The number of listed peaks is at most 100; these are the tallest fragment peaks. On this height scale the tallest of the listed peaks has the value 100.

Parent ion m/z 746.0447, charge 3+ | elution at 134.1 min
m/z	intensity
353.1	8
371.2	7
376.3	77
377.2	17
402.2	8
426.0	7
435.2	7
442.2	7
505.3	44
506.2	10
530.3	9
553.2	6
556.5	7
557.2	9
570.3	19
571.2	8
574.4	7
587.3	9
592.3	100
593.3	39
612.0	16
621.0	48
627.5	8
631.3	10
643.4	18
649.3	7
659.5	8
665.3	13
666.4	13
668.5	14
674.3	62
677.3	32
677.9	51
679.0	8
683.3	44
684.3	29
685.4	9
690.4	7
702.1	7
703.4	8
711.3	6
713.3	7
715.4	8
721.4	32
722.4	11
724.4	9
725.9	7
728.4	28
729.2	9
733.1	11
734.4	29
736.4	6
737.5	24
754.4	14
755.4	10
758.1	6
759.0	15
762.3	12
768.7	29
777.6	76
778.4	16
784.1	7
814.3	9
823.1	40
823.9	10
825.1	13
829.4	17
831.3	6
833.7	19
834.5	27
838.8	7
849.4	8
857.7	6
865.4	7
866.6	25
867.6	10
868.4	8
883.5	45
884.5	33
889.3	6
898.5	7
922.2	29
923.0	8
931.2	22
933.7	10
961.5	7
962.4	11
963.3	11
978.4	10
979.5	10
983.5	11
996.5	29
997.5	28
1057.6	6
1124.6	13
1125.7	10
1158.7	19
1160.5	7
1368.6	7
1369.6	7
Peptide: ELQAQIAELQEDFESEK(tmt), 99%
PTMs: a TMT 6/10/11-plex tag on K17
Molecular formula: C94[13C]4H155N22[15N]O36
Explained intensity: 50%
Observed mass: 2235.112 Da
Stretches of unproven order: E1-Q3
Peak labels: 376.3 y1, 505.3 y2, 592.3 y3, 721.4 y4, 868.4 y5, 983.5 y6, 621.0 y8²⁺, 677.3 y9²⁺, 777.6 y11²⁺, 933.7 y14²⁺, 371.2 b3, 442.2 b4, 570.3 b5, 683.3 b6, 754.4 b7, 883.5 b8, 996.5 b9, 1124.6 b10, 627.5 b11²⁺, 1368.6 b12, 823.1 b14²⁺, 866.6 b15²⁺, 931.2 b16²⁺, 574.4 y3-H2O, 703.4 y4-H2O, 353.1 b3-H2O, 553.2 b5-NH3, 665.3 b6-H2O, 736.4 b7-H2O, 865.4 b8-H2O, 377.2 y1 13C, 506.2 y2 13C, 571.2 b5 13C, 593.3 y3 13C, 722.4 y4 13C, 1125.7 b10 13C

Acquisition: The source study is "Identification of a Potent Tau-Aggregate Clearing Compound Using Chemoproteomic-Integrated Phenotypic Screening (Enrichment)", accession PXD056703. The sample was obtained from Homo sapiens. Conditions of this sample: strain: SH-SY5Y; material: cell lysate; extract: streptavidin enrichment of probe-labelled proteins. The digestion used trypsin. Fragmentation was carried out by CID, with Orbitrap Fusion Lumos as the instrument. Low-resolution MS/MS; allow 0.5 m/z on fragment masses.